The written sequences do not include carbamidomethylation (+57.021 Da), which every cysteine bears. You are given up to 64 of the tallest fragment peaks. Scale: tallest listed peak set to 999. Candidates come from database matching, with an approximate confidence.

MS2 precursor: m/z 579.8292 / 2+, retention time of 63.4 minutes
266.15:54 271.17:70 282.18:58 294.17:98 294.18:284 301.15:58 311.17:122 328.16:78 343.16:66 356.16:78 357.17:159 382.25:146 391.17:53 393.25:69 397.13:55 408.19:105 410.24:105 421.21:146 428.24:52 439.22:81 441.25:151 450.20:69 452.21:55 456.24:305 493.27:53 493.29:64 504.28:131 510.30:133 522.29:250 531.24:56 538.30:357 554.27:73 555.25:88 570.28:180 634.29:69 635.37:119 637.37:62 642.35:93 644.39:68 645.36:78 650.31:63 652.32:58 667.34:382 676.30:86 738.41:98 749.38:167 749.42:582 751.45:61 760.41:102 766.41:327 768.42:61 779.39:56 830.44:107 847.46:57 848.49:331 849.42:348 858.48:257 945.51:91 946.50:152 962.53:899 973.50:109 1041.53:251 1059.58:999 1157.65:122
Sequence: VPNVNLEVFK (very high)
Mods: none
Chemical formula: C54H87N13O15
Error: -0.5 ppm
Backbone bonds with an ion: 8 of 9
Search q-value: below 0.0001
Neutral mass: 1157.644 Da
Stretches of unproven order: F9-K10
Ion assignments:
| m/z | ion |
|---|---|
| 294.18 | y2 |
| 311.17 | b3 |
| 357.17 | int. NLE |
| 393.25 | y3 |
| 410.24 | b4 |
| 441.25 | int. NVNL |
| 456.24 | int. VNLE |
| 504.28 | y4-H2O |
| 522.29 | y4 |
| 538.30 | int. PNVNL |
| 635.37 | y5 |
| 637.37 | b6 |
| 667.34 | int. PNVNLE |
| 738.41 | a7 |
| 749.38 | b7-NH3 |
| 749.42 | y6 |
| 766.41 | b7 |
| 847.46 | b8-H2O |
| 848.49 | y7 |
| 945.51 | y8-NH3 |
| 962.53 | y8 |
| 1059.58 | y9 |

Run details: Protein digestion was performed with trypsin. MS instrument: timsTOF Pro.